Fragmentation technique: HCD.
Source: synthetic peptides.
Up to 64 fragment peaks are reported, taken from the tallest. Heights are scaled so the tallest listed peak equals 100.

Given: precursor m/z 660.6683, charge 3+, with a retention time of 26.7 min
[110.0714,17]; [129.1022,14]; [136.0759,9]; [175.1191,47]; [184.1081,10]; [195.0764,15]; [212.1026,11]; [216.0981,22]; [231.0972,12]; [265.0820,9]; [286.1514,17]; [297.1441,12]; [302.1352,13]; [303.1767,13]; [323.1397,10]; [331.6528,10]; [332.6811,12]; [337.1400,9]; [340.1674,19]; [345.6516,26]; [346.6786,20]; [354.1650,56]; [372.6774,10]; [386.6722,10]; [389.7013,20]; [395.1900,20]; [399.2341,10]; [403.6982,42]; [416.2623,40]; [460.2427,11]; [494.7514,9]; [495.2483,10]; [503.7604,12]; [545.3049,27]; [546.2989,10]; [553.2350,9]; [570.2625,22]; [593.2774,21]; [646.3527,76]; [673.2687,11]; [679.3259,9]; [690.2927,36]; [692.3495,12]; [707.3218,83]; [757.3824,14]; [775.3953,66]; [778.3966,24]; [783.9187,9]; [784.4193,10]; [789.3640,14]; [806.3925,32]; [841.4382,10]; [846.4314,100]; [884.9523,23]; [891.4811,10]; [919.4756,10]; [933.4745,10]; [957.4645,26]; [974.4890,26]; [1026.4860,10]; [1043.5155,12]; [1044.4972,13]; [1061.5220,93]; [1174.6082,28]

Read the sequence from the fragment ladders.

Precursor m/z 660.6683 at 3+ works out to 1978.983 Da neutral mass.

y ions: C-terminus first, starting mass water plus a proton (19.018):
y1 175.1191: +156.1013 = R
y2 303.1767: +128.0576 = Q
y3 416.2623: +113.0856 = L/I
y4 545.3049: +129.0426 = E
y5 646.3527: +101.0478 = T
y6 775.3953: +129.0426 = E
y7 846.4314: +71.0361 = A
y8 974.4890: +128.0576 = Q
y9 1061.5220: +87.0330 = S
y10 1174.6082: +113.0862 = L/I
Step from the final y ion to the whole peptide (MH+): 805.38 = a stretch that the mass alone does not identify

Series: b; read from: N-terminus; start: a proton (1.007):
b2 212.1026: +211.0953 = tentatively N + P, order unknown
b? 570.2625: +358.1599 = a stretch that the mass alone does not identify
b? 707.3218: +137.0593 = H
b? 806.3925: +99.0707 = V
b? 919.4756: +113.0831 = L/I

Putting the steps together: [211.0953 Da][358.1599 Da]HVLSQAETELQR. This is not a full sequence. Read L as L or I.

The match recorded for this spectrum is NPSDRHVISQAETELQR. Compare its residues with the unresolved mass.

211.0953 = NP (calculated 211.096)
358.1599 = SDR (calculated 358.160)
Calculated mass 1978.982 Da; observed 1978.983 Da.

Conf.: secure
Fragment matches: {"y1": 175.12, "y2": 303.18, "y3": 416.26, "y4": 545.30, "y5": 646.35, "y6": 775.40, "y7": 846.43, "y8": 974.49, "y9": 1061.52, "y10": 1174.61, "y13(2+)": 783.92, "y14(2+)": 841.44, "y15(2+)": 884.95, "y16(2+)": 933.47, "b2": 212.10, "b5": 570.26, "b6": 707.32, "b6(2+)": 354.17, "b7": 806.39, "b7(2+)": 403.70, "b8": 919.48, "b8(2+)": 460.24, "b9(2+)": 503.76, "y2-NH3": 286.15, "y3-NH3": 399.23, "y6-H2O": 757.38, "y8-NH3": 957.46, "y9-H2O": 1043.52, "y9-NH3": 1044.50, "b2-NH3": 195.08, "b5-NH3": 553.24, "b6-NH3": 690.29, "b6-NH3(2+)": 345.65, "b7-NH3": 789.36, "b7-NH3(2+)": 395.19, "b9-H2O(2+)": 494.75, "b9-NH3(2+)": 495.25, "a2": 184.11, "a6": 679.33, "a7": 778.40, "a8": 891.48, "int. SQ": 216.10, "int. ET": 231.10, "int. AET": 302.14, "int. PSDRH": 593.28, "int. PSDRHV": 692.35, "Imm-H": 110.07, "y13(2+) isotope": 784.42}